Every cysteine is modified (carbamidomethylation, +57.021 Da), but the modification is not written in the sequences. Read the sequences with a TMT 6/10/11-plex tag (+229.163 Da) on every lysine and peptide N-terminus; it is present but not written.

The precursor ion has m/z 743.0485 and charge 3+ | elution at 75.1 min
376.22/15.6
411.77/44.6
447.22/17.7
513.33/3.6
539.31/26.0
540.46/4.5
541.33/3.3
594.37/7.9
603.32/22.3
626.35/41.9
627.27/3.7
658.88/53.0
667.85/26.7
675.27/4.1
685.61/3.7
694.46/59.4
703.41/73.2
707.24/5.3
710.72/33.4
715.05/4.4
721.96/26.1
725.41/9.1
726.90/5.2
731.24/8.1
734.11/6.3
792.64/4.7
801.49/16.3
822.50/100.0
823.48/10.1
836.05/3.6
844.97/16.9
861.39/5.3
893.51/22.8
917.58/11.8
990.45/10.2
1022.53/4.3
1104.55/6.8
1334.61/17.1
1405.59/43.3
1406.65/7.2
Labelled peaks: y1 at 376.22, y2 at 539.31, y3 at 626.35, y4 at 725.41, y5 at 822.50, y5²⁺ at 411.77, y6 at 893.51, y6²⁺ at 447.22, y7 at 1022.53, b5 at 861.39, b6 at 990.45, b7 at 1104.55, b8²⁺ at 603.32, b9 at 1334.61, b9²⁺ at 667.85, b10 at 1405.59, b10²⁺ at 703.41, b12²⁺ at 801.49, b13²⁺ at 844.97, b8-H2O²⁺ at 594.37, b9-H2O²⁺ at 658.88, b10-H2O²⁺ at 694.46, b13-H2O²⁺ at 836.05, b14-H2O²⁺ at 917.58, y2 isotope at 540.46, y3 isotope at 627.27, y5 isotope at 823.48, b10 isotope at 1406.65
Candidate peptides: {"TESQWENTEAPVSYK": 0.99}
Mods: only the fixed ones
Elemental formula: C93[13C]8H153N21[15N]2O33
Mass error: +1.2 ppm
Cleavages seen: 10 of 14
Taxon: Homo sapiens

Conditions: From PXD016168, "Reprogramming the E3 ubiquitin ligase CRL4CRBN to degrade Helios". Taxonomy: Homo sapiens. Sample details: run type: fraction series; strain: Jurkat; material: cells; health: T-cell acute lymphoblastic leukemia cell line; time: 4 hours; tmt channels: vehicle (DMSO) x3, ALV1 1 µM, ALV2 1 µM; fraction: 3. Protein digestion was performed with trypsin. Acquisition details: instrument Orbitrap Fusion Lumos, fragmentation CID. The fragment scans are low resolution (about ±0.5 m/z).